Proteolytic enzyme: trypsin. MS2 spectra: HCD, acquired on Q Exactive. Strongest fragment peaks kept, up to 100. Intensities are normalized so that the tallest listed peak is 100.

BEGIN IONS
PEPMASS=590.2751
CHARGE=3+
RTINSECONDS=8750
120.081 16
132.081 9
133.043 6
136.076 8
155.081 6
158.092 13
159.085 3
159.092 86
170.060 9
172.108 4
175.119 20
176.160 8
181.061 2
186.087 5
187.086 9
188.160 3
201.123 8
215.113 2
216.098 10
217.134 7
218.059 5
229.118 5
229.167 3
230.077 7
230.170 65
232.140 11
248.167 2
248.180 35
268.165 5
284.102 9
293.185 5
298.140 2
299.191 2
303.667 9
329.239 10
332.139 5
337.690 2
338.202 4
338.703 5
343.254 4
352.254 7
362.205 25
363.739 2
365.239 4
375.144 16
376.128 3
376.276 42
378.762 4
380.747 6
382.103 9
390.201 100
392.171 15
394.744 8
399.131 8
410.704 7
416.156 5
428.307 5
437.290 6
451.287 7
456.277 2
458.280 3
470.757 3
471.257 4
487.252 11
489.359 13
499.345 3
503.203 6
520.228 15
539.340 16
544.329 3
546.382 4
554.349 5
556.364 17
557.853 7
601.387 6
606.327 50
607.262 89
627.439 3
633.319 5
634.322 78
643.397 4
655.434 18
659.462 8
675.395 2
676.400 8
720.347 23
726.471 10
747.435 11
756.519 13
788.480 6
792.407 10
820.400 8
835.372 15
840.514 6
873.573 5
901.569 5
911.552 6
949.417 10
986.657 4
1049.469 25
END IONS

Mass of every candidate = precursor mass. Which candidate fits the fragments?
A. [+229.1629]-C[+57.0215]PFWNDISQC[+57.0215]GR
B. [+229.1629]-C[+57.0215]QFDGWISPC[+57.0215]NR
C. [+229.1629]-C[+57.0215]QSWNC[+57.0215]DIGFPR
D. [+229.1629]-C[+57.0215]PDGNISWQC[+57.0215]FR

Candidate A. Matches among the b and y ions: 13 for A, 2 for B, 2 for C and 3 for D.

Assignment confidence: very strong
Labelled peaks: 175.119 y1, 232.140 y2, 392.171 y3, 520.228 y4, 607.262 y5, 720.347 y6, 835.372 y7, 949.417 y8, 390.201 b1, 487.252 b2, 634.322 b3, 820.400 b4, 1049.469 b6, 158.092 y1-NH3, 215.113 y2-NH3, 375.144 y3-NH3, 503.203 y4-NH3, 362.205 a1, 606.327 a3, 792.407 a4, 201.123 internal-IS, 216.098 internal-SQ, 218.059 internal-C[+57.0215]G, 229.118 internal-DI, 230.077 internal-ND, 376.128 internal-SQC[+57.0215], 416.156 internal-WND, 120.081 immonium F, 133.043 immonium C(cam), 159.092 immonium W, 230.170 cleaved tag